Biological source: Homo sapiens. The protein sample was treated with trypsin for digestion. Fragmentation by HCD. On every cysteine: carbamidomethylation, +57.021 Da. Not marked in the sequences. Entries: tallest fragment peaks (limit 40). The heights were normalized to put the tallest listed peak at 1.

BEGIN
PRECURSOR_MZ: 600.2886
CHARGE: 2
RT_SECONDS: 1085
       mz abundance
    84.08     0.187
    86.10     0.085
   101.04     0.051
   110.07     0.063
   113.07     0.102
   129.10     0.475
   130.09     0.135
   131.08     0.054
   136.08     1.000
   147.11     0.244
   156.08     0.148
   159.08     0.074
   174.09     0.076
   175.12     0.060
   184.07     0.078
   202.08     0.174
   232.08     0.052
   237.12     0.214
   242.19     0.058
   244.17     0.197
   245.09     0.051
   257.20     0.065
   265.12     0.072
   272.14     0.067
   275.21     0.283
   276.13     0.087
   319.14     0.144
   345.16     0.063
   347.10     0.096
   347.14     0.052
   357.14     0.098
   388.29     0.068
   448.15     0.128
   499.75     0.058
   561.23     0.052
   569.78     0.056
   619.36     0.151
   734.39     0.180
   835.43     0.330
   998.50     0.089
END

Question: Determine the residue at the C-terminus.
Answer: K = lysine.

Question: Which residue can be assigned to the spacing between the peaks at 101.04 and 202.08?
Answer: Taking the difference yields 101.04, in agreement with threonine (T), residue mass 101.05.

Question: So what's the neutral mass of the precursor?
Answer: 1198.563 Da [(m/z − 1.00728) × 2].

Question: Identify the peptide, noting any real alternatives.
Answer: (+43.01)-GTYTDCAIKK (high, 99%)

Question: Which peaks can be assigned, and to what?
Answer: 84.08 [immonium K-17], 86.10 [immonium L/I], 101.04 [b1], 129.10 [y1-18], 130.09 [y1-17], 136.08 [immonium Y], 147.11 [y1], 174.09 [a2], 184.07 [b2-18], 202.08 [b2], 232.08 [int. CA], 237.12 [int. TY-28], 242.19 [int. IK], 257.20 [y2-18], 265.12 [int. TY], 275.21 [y2], 345.16 [int. CAI], 347.10 [int. DCA], 347.14 [b3-18], 388.29 [y3], 448.15 [int. TDCA], 499.75 [y8^2+], 619.36 [y5], 734.39 [y6], 835.43 [y7], 998.50 [y8]

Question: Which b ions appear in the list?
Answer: b1 and b2.

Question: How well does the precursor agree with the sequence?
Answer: Expected m/z 600.2899; deviation -2.1 ppm.

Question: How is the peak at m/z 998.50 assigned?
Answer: m/z 998.50: y8, the last 8 residues (YTDCAIKK), charge 1+.